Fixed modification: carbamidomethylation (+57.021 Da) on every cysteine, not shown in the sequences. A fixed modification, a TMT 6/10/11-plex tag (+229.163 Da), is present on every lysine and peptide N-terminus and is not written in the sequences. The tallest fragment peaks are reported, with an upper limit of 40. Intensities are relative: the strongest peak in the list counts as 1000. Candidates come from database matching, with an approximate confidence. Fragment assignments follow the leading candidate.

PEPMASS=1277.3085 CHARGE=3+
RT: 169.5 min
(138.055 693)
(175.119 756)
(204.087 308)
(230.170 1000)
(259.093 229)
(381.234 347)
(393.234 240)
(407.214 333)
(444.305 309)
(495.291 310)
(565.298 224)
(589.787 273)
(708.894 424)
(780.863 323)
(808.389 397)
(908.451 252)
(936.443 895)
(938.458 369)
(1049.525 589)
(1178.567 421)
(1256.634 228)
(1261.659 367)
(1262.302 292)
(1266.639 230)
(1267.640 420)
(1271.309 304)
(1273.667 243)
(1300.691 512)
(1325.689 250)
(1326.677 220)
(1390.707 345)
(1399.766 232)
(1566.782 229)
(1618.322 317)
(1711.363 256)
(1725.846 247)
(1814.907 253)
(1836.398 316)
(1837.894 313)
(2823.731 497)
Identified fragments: 175.119 y1, 230.170 cleaved tag, 393.234 b1, 444.305 y3, 495.291 y8(2+), 708.894 y13(2+), 938.458 b5, 1271.309 precursor-H2O(3+), 1300.691 y12-NH3, 1325.689 y25(2+), 1399.766 y13-NH3, 1618.322 y30(2+)
Matches:
1. YW(ox)SQQIEESTTVVTTQSAEVGAAETTLTELRR (confidence 0.40)
2. something unlisted (confidence 0.60)

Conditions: The sample under study is from Homo sapiens. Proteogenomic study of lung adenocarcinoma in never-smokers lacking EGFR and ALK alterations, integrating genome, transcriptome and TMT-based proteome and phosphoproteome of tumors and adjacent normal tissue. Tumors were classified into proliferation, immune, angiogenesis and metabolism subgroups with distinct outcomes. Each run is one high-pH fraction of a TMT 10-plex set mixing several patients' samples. Sample conditions: material: lung tissue; clinical group: never-smoker lung adenocarcinoma without EGFR or ALK alteration; extract: tryptic peptides, high-pH reversed-phase fraction, global proteome; fraction: 7. The proteins underwent trypsin digestion. The fragmentation method was HCD, and the measurements were made on Q Exactive.